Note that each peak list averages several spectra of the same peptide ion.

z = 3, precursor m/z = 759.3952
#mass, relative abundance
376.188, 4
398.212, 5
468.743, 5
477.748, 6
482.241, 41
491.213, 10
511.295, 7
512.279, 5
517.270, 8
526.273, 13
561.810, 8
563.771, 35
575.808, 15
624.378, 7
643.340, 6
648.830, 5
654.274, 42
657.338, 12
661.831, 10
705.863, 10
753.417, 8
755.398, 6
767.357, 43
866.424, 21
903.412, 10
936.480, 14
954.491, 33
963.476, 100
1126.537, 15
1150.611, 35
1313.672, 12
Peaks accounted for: y3+ +SNR at 376.19 | y4+ +D at 491.21 | y5+ +Y at 654.27 | y6+ +I at 767.36 | y7+ +V at 866.42 | y8+ +P at 963.48 | y8++ at 482.24 | y9+ +Y at 1126.54 | y9++ at 563.77 | y11++ +PV at 661.83 | b3+ +FLH at 398.21 | b4+ +I at 511.30 | b5+ +I at 624.38 | b6+ +E at 753.42 | b8+ +NS at 954.49 | b8++ at 477.75 | b9++ +P at 526.27 | b10+ +V at 1150.61 | b10++ at 575.81 | b11+ +Y at 1313.67 | b11++ at 657.34 | b12++ +P at 705.86 | b13++ +V at 755.40 | b8-H2O+ at 936.48 | b8-H2O++ at 468.74 | b9-H2O++ at 517.27 | b11-NH3++ at 648.83
Peptide matches:
- FLHIIENSPVYPVIYDSNR, probability 0.99
Formula: C106H158N26O30; Matched intensity: 95%; Bonds covered: 13 of 18

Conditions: Sample from Zea mays. The peptide ions were fragmented by CID.